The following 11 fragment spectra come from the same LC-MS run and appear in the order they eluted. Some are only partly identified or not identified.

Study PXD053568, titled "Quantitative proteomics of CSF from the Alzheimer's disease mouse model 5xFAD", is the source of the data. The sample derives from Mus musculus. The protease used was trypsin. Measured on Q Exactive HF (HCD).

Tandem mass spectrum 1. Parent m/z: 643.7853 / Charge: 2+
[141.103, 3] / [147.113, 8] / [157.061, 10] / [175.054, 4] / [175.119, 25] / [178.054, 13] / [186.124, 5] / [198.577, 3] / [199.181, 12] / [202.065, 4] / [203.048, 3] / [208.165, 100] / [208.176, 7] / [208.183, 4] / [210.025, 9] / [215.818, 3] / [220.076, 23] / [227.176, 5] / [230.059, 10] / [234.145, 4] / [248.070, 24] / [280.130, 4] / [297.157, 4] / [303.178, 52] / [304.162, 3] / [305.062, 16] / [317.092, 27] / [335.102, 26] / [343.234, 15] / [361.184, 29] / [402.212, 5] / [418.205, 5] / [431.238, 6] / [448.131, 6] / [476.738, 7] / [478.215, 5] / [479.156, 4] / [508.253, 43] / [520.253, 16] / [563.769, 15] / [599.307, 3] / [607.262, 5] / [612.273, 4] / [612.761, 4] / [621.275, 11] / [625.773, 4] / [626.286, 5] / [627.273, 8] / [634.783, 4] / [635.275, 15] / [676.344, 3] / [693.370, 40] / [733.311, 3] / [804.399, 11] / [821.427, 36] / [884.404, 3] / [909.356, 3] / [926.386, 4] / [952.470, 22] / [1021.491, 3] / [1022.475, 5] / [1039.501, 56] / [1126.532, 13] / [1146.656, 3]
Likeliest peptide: C[Carbamidomethyl]SSMQK[Carbamidomethyl]FGER
ID confidence: 75%
Fragment assignments: y1 175.119 | a2 220.076 | b2-H2O 230.059 | b2 248.070 | y2 304.162 | b3-H2O 317.092 | b3 335.102 | y3 361.184 | y6-H2O++ 402.212 | b4-H2O 448.131 | y7++ 476.738 | y4 508.253 | y8++ 520.253 | y9++ 563.769 | precursor-H2O++ 634.783 | precursor-NH3++ 635.275 | y5-NH3 676.344 | y5 693.370 | y6-NH3 804.399 | y6 821.427 | b7-NH3 909.356 | b7 926.386 | y7 952.470 | y8-H2O 1021.491 | y8-NH3 1022.475 | y8 1039.501 | y9 1126.532

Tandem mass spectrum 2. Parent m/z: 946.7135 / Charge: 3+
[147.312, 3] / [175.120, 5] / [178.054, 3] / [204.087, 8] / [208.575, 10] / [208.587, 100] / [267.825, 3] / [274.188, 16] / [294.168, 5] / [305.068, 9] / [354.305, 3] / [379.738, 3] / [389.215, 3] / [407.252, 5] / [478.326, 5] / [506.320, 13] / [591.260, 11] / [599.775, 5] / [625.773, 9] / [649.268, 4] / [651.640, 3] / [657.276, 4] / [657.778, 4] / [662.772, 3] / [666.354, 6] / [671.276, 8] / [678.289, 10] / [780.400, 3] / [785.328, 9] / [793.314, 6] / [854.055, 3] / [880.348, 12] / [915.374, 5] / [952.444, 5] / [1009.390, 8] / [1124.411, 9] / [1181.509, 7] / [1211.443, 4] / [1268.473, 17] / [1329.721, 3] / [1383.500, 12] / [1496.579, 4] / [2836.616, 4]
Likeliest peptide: RHLVC[Carbamidomethyl]NGDNDC[Carbamidomethyl]LDGSDESDC[Carbamidomethyl]EDVR at M+1
ID confidence: 99%
Elemental formula: C107H169N37O48S3
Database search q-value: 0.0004
Residues the ladder does not order: R1-H2, G7-D8, N9-D10, C20-E21
Fragment assignments: y1 175.120 | y2 274.188 | b2 294.168 | y3 389.215 | b3 407.252 | a4 478.326 | b4 506.320 | b10++ 591.260 | b5 666.354 | b11++ 671.276 | y5 678.289 | b6 780.400 | b13++ 785.328 | y6 793.314 | y7 880.348 | b8 952.444 | y8 1009.390 | y9 1124.411 | b10 1181.509 | y10 1211.443 | y11 1268.473 | y12 1383.500 | y13 1496.579

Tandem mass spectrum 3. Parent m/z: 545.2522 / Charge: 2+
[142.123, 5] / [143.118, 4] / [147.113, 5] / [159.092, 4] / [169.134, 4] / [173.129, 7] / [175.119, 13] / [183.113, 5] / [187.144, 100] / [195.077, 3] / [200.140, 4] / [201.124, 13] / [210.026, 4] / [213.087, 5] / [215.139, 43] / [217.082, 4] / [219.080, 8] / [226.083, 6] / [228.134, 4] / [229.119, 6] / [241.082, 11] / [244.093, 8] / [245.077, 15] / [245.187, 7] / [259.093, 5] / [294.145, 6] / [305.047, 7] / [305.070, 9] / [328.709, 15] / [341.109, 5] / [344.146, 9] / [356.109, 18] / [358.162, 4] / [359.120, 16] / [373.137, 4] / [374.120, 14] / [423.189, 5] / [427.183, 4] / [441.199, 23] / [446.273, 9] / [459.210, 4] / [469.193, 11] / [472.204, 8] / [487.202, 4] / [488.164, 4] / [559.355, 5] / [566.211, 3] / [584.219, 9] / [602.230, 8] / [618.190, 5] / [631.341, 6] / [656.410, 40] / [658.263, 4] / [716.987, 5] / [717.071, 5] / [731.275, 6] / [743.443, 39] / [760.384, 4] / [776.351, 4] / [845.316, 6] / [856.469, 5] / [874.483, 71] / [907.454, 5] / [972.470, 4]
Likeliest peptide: EEDIDENLL
ID confidence: 85%
Elemental formula: C45H72N10O21
Precursor error: +2.3 ppm
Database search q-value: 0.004
Residues the ladder does not order: none
Fragment assignments: b2-H2O 241.082 | y2 245.187 | b2 259.093 | b3-H2O 356.109 | b3 374.120 | a4 459.210 | b4-H2O 469.193 | b4 487.202 | b5-H2O 584.219 | b5 602.230 | b6 731.275 | b7 845.316

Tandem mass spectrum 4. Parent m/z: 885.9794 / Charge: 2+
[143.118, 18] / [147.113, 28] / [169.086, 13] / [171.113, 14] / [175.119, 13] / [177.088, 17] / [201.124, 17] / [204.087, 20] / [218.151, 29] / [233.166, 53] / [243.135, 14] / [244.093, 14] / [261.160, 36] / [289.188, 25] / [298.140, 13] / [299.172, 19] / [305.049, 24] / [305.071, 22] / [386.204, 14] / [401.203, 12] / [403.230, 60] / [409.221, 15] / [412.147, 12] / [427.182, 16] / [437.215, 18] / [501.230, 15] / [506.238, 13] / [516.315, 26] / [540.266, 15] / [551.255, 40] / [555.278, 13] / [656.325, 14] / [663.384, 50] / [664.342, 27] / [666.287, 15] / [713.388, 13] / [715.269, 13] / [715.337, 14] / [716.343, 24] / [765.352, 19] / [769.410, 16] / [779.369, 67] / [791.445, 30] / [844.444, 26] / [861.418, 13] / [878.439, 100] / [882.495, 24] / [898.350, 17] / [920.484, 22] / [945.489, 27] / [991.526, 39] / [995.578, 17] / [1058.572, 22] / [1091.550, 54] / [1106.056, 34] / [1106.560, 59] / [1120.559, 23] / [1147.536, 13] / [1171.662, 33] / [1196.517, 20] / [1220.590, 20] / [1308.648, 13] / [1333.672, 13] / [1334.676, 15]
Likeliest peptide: AVDQSVLLTKPEAELSA
ID confidence: 90%
Elemental formula: C77H131N19O28
Precursor error: +1.8 ppm
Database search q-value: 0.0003
Residues the ladder does not order: A1-V2, D3-S5, P11-L15, S16-A17
Fragment assignments: a2 143.118 | b2 171.113 | y2 177.088 | y4-H2O 401.203 | b5 501.230 | b7 713.388 | y7 716.343 | y8 844.444 | y9 945.489 | y10 1058.572 | y11 1171.662

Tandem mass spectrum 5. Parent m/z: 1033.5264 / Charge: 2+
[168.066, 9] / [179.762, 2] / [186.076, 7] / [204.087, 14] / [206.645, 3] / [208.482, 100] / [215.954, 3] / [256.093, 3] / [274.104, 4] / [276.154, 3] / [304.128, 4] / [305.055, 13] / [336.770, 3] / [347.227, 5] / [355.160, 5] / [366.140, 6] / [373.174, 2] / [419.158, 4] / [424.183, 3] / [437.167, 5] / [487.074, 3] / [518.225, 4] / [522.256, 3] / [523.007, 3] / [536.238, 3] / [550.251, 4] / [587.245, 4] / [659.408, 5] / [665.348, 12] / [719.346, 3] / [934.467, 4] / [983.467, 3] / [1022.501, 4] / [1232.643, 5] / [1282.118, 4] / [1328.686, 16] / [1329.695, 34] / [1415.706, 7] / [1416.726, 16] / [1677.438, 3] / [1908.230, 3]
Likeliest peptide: VDGTYISPPLSC[Carbamidomethyl]DQAISLK at M+2
ID confidence: 90%
Elemental formula: C90H146N22O31S
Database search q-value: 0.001
Residues the ladder does not order: V1-T4, P8-S11, C12-D13, Q14-I16, S17-K19
Fragment assignments: y3 347.227 | b4-H2O 355.160 | b4 373.174 | b5-H2O 518.225 | b5 536.238 | y6 659.408 | y8 934.467 | y12 1328.686 | y12 13C 1329.695 | y13 1415.706

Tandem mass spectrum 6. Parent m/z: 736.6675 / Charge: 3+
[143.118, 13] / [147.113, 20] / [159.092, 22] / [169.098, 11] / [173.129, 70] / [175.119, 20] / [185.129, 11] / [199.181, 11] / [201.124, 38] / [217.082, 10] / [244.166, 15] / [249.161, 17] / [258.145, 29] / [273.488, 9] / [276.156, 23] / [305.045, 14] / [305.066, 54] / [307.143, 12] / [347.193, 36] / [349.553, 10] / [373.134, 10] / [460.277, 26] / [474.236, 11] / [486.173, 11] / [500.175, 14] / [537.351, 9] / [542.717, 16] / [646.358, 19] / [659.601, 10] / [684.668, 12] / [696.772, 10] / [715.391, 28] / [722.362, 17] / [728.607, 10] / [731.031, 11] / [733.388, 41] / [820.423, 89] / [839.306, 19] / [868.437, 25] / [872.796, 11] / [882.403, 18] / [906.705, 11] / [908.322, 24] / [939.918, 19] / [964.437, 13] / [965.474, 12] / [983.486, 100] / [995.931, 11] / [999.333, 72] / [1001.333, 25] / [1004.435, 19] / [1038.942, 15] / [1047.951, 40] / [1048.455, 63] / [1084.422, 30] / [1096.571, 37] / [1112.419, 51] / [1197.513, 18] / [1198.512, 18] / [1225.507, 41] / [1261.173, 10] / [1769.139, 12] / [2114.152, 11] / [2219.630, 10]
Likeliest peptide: LSEDQEDC[Carbamidomethyl]ILYSSWLAEK with a sodium ion in place of a proton (+21.982 Da) (unlocalised)
ID confidence: 90%
Fragment assignments: y1 147.113 | imm(W) 159.092 | a2 173.129 | internal LA 185.129 | b2 201.124 | internal SE 217.082 | y2-H2O 258.145 | y2 276.156 | y3 347.193 | internal EDQ 373.134 | y4 460.277 | internal SSWL 474.236 | y5 646.358 | y6 733.388 | y7 820.423 | b7 839.306 | y14++ 882.403 | y15++ 939.918 | y8-H2O 965.474 | y8 983.486 | y16-NH3++ 995.931 | b8 999.333 | y16++ 1004.435 | y17-H2O++ 1038.942 | y17++ 1047.951 | y17++ 13C 1048.455 | a9 1084.422 | y9 1096.571 | b9 1112.419 | a10 1197.513 | a10 13C 1198.512 | b10 1225.507

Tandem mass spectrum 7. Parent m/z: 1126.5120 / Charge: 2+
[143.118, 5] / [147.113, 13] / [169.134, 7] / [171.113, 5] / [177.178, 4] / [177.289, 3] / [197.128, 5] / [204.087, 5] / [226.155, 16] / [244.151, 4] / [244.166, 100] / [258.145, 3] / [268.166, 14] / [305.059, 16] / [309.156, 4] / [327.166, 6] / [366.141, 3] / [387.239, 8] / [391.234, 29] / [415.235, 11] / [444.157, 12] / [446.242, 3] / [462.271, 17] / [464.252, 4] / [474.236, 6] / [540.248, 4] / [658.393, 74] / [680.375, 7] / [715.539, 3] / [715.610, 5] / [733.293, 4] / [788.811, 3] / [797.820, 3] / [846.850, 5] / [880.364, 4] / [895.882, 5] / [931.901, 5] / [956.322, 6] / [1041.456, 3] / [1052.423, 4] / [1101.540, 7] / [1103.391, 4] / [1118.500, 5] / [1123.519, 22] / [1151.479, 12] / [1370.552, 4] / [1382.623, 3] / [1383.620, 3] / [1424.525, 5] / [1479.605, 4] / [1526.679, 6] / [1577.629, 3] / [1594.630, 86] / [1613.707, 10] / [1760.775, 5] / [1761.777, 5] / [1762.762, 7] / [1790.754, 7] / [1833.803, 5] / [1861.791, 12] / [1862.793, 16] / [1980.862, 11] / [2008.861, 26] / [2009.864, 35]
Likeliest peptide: unassigned

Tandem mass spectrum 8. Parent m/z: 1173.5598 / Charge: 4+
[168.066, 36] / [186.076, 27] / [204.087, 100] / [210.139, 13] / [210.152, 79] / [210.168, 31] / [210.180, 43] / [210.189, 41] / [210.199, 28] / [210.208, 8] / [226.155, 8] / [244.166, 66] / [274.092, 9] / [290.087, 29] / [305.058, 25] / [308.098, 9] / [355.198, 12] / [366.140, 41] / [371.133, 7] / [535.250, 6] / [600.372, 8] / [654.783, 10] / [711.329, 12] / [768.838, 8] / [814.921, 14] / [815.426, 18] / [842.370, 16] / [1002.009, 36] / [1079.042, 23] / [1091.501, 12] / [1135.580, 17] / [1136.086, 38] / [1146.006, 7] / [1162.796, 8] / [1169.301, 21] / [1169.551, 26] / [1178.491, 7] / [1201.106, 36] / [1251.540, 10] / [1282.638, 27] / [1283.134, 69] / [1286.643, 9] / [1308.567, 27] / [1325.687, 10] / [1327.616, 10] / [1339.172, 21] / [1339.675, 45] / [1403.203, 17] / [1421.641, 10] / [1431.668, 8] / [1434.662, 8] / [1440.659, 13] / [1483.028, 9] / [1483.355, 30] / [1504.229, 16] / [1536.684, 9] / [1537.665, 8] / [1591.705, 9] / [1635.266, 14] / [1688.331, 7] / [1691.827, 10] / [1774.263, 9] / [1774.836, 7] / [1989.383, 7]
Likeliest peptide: TNTFRPTLPEEVSRPNYPGIMYLQSDFDLGC[Carbamidomethyl]TC[Carbamidomethyl]DDKVEPK at M+1
ID confidence: 90%
Elemental formula: C204H313N53O68S3
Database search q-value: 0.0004
Residues the ladder does not order: T1-E11, V12-R14, P15-Y17, P18-G19, S25-D26, T32-D35, K36-E38, P39-K40
Fragment assignments: y2-H2O 226.155 | y2 244.166 | y3-H2O 355.198 | y5 600.372 | y11++ 654.783 | y12++ 711.329 | y13++ 768.838 | b14++ 814.921 | b14++ 13C 815.426 | y14++ 842.370 | b17++ 1002.009 | b19++ 1079.042 | y9 1091.501 | b20++ 1135.580 | b20++ 13C 1136.086 | b21++ 1201.106 | y10 1251.540 | b22++ 1282.638 | b22++ 13C 1283.134 | b11 1286.643 | y11 1308.567 | b23++ 1339.172 | b23++ 13C 1339.675 | b24++ 1403.203 | y12 1421.641 | b38+++ 1483.028 | b38+++ 13C 1483.355 | b26++ 1504.229 | y13 1536.684 | b28++ 1635.266 | b29++ 1691.827

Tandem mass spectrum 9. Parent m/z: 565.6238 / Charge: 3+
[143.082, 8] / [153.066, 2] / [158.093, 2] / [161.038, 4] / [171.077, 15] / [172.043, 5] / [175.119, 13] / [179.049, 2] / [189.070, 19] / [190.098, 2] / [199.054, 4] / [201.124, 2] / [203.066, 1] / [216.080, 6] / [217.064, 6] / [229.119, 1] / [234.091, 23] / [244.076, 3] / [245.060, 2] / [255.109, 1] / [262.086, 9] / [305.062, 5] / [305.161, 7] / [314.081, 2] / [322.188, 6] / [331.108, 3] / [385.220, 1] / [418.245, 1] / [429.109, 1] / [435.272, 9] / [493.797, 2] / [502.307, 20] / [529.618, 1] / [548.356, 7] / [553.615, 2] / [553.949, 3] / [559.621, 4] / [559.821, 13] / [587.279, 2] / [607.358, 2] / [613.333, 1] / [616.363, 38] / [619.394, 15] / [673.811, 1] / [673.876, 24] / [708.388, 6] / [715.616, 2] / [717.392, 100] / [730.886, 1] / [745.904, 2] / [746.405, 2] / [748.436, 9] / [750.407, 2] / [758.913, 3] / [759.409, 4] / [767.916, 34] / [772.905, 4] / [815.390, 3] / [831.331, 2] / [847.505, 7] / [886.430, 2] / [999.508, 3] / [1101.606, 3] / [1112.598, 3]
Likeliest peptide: C[Carbamidomethyl]TSDLDRVEALIFR
ID confidence: 99%
Elemental formula: C72H119N21O24S
Precursor error: +2.2 ppm
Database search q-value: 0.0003
Residues the ladder does not order: none
Fragment assignments: y1-NH3 158.093 | y1 175.119 | internal DL-CO 201.124 | internal SD 203.066 | internal DL 229.119 | a2 234.091 | b2-H2O 244.076 | b2 262.086 | y2-NH3 305.161 | y2 322.188 | b3-H2O 331.108 | internal LDR 385.220 | y3-NH3 418.245 | y3 435.272 | y8-NH3++ 493.797 | y8++ 502.307 | y4 548.356 | precursor-H2O+++ 559.621 | y9++ 559.821 | y10-H2O++ 607.358 | y10++ 616.363 | y5 619.394 | y11++ 673.876 | y12-H2O++ 708.388 | y12++ 717.392 | y6 748.436 | y13-H2O++ 758.913 | y13-NH3++ 759.409 | y13++ 767.916 | b7-NH3 831.331 | y7 847.505 | y9-NH3 1101.606

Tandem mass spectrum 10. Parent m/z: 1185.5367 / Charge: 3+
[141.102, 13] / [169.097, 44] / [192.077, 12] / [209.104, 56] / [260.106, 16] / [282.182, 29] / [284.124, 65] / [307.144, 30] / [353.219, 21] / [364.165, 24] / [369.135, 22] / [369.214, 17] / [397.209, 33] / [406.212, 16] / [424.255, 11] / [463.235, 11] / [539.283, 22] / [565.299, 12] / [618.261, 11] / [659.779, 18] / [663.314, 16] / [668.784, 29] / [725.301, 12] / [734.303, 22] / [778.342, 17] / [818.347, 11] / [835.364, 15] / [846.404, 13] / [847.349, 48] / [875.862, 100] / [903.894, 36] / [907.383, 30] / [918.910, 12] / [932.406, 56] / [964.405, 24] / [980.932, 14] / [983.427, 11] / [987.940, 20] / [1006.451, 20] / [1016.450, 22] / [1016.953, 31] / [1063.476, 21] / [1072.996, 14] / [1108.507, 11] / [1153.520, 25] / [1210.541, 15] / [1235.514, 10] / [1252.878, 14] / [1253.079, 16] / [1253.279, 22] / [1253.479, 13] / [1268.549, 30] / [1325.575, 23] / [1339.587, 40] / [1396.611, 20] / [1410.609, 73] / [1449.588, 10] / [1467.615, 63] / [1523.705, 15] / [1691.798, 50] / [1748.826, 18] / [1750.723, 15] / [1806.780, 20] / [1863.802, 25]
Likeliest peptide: AHC[Carbamidomethyl]LSE[Carbamidomethyl]VEHDTMPADLPAIAADFVEDQEVC[Carbamidomethyl]K
ID confidence: 30%
Lower-ranked matches: AHC[Carbamidomethyl]LSEVE[Carbamidomethyl]HDTMPADLPAIAADFVEDQEVC[Carbamidomethyl]K (30%); AHC[Carbamidomethyl]LSEVEH[Carbamidomethyl]DTMPADLPAIAADFVEDQEVC[Carbamidomethyl]K (5%)
Fragment assignments (best match): internal PA-CO 141.102 | internal PA 169.097 | b2 209.104 | internal VC[Carbamidomethyl] 260.106 | internal LPA 282.182 | internal PAD 284.124 | y2 307.144 | internal PAIA 353.219 | b3 369.135 | internal PADL 397.209 | y3 406.212 | internal PAIAA 424.255 | internal PAIAAD 539.283 | internal PADLPA 565.299 | b10++ 618.261 | b11-H2O++ 659.779 | y5 663.314 | b11++ 668.784 | b12-H2O++ 725.301 | b12++ 734.303 | y6 778.342 | b14++ 818.347 | y15++ 846.404 | b15++ 875.862 | y7 907.383 | b16++ 932.406 | b17++ 980.932 | b8 983.427 | y8 1006.451 | b18++ 1016.450 | b18++ 13C 1016.953 | b19++ 1072.996 | b20++ 1108.507 | y9 1153.520 | b10 1235.514 | y10 1268.549 | y11 1339.587 | b12-H2O 1449.588 | y13 1523.705 | y15 1691.798 | b15 1750.723 | b16 1863.802

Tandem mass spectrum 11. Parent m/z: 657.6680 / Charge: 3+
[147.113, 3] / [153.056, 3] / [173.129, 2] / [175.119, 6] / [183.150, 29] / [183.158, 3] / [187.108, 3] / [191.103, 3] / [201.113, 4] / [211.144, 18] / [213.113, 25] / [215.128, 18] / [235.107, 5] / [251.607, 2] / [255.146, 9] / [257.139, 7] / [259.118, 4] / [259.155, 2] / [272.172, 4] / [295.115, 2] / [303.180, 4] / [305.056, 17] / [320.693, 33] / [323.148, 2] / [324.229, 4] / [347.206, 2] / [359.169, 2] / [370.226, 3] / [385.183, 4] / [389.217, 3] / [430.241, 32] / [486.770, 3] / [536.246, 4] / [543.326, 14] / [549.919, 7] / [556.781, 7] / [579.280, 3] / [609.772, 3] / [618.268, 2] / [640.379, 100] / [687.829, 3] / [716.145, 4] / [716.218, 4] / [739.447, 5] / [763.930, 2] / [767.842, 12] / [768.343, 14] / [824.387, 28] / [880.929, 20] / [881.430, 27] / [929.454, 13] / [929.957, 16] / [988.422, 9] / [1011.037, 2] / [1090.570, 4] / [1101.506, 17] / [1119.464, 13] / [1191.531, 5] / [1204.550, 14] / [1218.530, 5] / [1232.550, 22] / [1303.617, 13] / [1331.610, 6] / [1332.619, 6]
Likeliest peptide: LPIIC[Carbamidomethyl]FDYGMVPISAPR with a sodium ion in place of a proton (+21.982 Da) (unlocalised)
ID confidence: 90%
Fragment assignments: y1 175.119 | a2 183.150 | b2 211.144 | y2-NH3 255.146 | y2 272.172 | y6++ 320.693 | b3 324.229 | y7++ 370.226 | y4 430.241 | y5 543.326 | y6 640.379 | y12++ 687.829 | y7 739.447 | y13++ 767.842 | internal PIIC[Carbamidomethyl]FD[Cation:Na] 768.343 | y14++ 824.387 | y15++ 880.929 | b7 881.430 | y16++ 929.454 | y16++ 13C 929.957 | y10 1090.570 | b9 1101.506 | a10 1204.550 | b10 1232.550 | a11 1303.617 | b11 1331.610 | b11 13C 1332.619